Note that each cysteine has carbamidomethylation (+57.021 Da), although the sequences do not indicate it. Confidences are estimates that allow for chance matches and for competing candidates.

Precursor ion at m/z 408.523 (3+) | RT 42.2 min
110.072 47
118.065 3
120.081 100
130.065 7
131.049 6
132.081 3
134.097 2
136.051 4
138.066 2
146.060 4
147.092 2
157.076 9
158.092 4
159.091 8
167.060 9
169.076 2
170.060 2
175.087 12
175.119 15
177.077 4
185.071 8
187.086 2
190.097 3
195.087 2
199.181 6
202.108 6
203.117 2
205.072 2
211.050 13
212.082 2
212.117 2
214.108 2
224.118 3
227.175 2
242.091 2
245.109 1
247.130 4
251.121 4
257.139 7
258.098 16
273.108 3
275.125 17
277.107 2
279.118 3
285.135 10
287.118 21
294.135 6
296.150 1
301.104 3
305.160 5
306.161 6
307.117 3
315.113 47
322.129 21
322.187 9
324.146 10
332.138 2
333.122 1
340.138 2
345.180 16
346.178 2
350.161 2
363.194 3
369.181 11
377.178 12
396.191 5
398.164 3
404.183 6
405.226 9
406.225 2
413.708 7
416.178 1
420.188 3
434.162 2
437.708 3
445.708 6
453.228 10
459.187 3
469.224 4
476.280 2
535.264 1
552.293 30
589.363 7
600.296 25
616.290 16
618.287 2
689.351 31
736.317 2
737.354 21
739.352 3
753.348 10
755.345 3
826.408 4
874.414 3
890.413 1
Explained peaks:
120.08	imm. F
110.07	imm. H
689.35	y5-CH4SO
552.29	y4-CH4SO
616.29	y4
345.18	y5-CH4SO^2
175.12	y1
377.18	y5^2
753.35	y5
322.19	y2
405.23	y3-CH4SO
159.09	imm. W
413.71	y6-CH4SO^2
445.71	y6^2
306.16	a2
305.16	y2-NH3
158.09	y1-NH3
826.41	y6-CH4SO
469.22	y3
755.35	b5
736.32	y5-NH3
890.41	y6
Proposed sequence: FWHHFM[+15.9949]FR
Reliability: near certain
Formula: C61H74N16O10S
Backbone bonds with an ion: 6 of 7
Source protein: Cerberus (CER1, O95813)
Precursor neutral mass: 1222.547 Da
Order taken from the database: F1-W2

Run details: The sample was obtained from Homo sapiens. Proteins were digested with trypsin. Fragmentation type: HCD.